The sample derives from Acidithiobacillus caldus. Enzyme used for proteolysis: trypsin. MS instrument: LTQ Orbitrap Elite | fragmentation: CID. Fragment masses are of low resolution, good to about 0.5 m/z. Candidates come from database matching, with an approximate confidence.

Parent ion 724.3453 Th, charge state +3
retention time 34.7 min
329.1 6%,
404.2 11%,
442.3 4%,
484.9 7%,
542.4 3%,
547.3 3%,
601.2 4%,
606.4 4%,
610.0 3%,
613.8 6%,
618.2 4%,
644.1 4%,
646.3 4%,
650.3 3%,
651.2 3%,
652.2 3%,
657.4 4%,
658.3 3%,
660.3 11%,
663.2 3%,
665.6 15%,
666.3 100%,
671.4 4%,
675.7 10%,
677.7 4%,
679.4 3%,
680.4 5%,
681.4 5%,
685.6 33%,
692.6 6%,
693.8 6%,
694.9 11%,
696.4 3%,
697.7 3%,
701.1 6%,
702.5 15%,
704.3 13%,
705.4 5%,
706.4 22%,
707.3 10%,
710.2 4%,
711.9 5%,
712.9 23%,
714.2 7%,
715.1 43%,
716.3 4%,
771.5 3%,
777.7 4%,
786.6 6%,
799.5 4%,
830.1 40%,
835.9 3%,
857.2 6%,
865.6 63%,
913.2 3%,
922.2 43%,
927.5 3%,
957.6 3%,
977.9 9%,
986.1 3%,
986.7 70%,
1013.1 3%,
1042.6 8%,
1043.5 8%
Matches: {"AQEIASQNAQFMM[Oxidation]NHAHVK": "60%", "AQEIASQNAQFM[Oxidation]MNHAHVK": "35%"}
These differ only in where the modification sits.
From protein: Peptidoglycan-associated lipoprotein (pal, A0A1E7YUL5) | Protein positions: 97-115 | Species: Acidithiobacillus caldus | Precursor neutral mass: 2170.014 Da
Annotated peaks (top candidate): b3 = 329.1, b4 = 442.3, b12 2+ = 660.3, y11 2+ = 665.6, b18 3+ = 675.7, y13 2+ = 786.6, y14 2+ = 830.1, y15 2+ = 865.6, y16 2+ = 922.2, y17-NH3 2+ or y17-H2O 2+ = 977.9, y17 2+ = 986.7, b18 2+ = 1013.1